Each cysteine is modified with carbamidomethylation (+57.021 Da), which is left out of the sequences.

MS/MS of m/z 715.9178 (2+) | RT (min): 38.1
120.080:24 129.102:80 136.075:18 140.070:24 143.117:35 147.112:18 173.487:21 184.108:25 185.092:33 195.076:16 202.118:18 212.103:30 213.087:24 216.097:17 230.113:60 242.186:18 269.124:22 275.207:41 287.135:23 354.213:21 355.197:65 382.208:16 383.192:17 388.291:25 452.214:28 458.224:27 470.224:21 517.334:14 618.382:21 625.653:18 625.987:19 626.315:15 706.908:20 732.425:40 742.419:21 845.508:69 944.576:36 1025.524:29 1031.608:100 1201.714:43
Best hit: QTGISVLNTEIKK - 0.99
PTMs: none; Chemical formula: C62H111N17O21; Theoretical neutral mass: 1429.8140 Da; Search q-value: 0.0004; Observed mass: 1429.821 Da; Order not shown by the fragments: Q1-T2
Annotation:
- y9, 1031.608
- y1-H2O, 129.102
- y7, 845.508
- b2, 230.113
- y11, 1201.714
- y2, 275.207
- y6, 732.425
- y8, 944.576
- b2-H2O, 212.103
- b10-H2O, 1025.524
- LNTE internal, 458.224
- y3, 388.291
- b2-NH3, 213.087
- b3, 287.135
- b3-H2O, 269.124
- y5, 618.382
- b5-NH3, 470.224
- precursor-H2O^2, 706.908
- y1, 147.112
- IK internal, 242.186
- a2, 202.118
- NT internal, 216.097
- b4-NH3, 383.192
- b4-H2O, 382.208
- y4, 517.334

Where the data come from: Proteins were cut into peptides with trypsin. MS instrument: Orbitrap Fusion | fragmentation: HCD.